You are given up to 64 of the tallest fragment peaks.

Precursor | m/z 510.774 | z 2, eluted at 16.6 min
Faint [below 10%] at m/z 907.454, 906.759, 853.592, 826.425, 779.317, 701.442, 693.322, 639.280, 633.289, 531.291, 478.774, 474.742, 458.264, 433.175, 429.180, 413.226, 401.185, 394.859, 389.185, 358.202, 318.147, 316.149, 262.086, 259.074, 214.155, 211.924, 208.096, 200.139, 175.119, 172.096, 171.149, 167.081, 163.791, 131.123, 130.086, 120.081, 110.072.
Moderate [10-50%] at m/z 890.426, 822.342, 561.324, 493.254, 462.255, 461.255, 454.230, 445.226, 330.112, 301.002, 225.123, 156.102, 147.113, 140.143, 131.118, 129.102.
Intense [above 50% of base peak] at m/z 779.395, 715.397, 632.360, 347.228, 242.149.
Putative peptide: IQM[+15.9949]AVDK[+72.0211]K
P(correct): 90%
Modified residues: oxidation on M3 and lactylation on K7; Chemical formula: C43H77N11O15S; Monoisotopic mass: 1019.5321 Da; Explained intensity: 65%; Backbone bonds with an ion: 7 of 7; Source protein: Enolase (LOC113211604, A0A482JR79); Position in protein: 329-336; Neutral mass: 1019.533 Da
Peaks accounted for: y1-H2O+ at 129.102, y1-NH3+ at 130.086, y1+ at 147.113, a2+ at 214.155, b2-NH3+ at 225.123, b2+ at 242.149, int. DK[+72.0211] at 316.149, int. M[+15.9949]AV at 318.147, y2+ at 347.228, b3+ at 389.185, int. M[+15.9949]AVD at 433.175, y3-NH3+ at 445.226, y7++ at 454.230, y3+ at 462.255, precursor-CH4SO++ at 478.774, y4+ at 561.324, y5+ at 632.360, y6-CH4SO+ at 715.397, y6+ at 779.395, y7-NH3+ at 890.426, y7+ at 907.454

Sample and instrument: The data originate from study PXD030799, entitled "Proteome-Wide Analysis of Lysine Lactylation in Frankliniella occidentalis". The sample was obtained from Frankliniella sp. BIOUG14947-G11. For digestion, trypsin was used. The instrument in this experiment was Q Exactive HF; ions were fragmented by HCD.